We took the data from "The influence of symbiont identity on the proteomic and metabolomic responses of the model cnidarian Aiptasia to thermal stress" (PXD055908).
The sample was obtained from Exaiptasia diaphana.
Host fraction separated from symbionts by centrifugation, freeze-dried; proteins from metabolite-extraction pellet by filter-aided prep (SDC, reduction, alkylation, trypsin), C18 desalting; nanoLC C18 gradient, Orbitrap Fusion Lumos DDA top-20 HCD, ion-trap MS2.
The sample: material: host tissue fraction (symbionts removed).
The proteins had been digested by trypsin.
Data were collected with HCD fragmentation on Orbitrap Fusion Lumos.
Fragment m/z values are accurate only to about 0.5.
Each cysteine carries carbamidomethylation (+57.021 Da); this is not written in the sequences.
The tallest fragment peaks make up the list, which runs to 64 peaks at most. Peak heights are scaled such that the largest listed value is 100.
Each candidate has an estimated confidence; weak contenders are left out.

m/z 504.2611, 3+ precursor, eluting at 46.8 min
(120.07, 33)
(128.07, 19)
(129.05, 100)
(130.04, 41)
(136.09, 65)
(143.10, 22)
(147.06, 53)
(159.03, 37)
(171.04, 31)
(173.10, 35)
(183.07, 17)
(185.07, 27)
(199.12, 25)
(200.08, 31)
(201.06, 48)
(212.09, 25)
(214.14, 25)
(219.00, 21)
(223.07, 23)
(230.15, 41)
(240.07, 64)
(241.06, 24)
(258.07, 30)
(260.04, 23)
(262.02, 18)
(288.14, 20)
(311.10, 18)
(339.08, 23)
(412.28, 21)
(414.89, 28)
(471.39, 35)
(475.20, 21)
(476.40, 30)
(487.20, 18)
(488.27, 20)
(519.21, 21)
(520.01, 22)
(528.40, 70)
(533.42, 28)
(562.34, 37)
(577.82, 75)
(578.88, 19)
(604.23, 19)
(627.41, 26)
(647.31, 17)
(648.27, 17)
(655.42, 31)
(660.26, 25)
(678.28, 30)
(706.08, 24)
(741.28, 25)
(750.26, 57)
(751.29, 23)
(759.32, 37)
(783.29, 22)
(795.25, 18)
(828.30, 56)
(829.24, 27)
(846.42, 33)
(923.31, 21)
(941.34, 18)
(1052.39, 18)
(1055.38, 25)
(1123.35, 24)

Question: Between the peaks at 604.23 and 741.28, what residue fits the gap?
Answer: With a residue mass of 137.06, histidine (H) matches the gap of 137.05.

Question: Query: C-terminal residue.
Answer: Lysine, written K.

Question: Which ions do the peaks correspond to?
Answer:
- 147.06: y1
- 475.20: y4
- 604.23: y5
- 741.28: y6
- 828.30: y7
- 414.89: y7²⁺
- 941.34: y8
- 471.39: y8²⁺
- 1055.38: y9
- 528.40: y9²⁺
- 577.82: y10²⁺
- 627.41: y11²⁺
- 258.07: b2
- 647.31: b11²⁺
- 129.05: y1-H2O
- 200.08: y2-H2O
- 240.07: b2-H2O
- 339.08: b3-H2O
- 230.15: a2
- 519.21: b9²⁺ or y9-H2O²⁺
- 159.03: Imm-W
- 829.24: y7 13C

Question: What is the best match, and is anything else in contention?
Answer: EQVVNLSHEWAAK (99%)

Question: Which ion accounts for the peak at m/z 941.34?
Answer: m/z 941.34 is identified as y8, representing the last 8 residues (LSHEWAAK), charge 1+.

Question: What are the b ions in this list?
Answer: b2 and b11.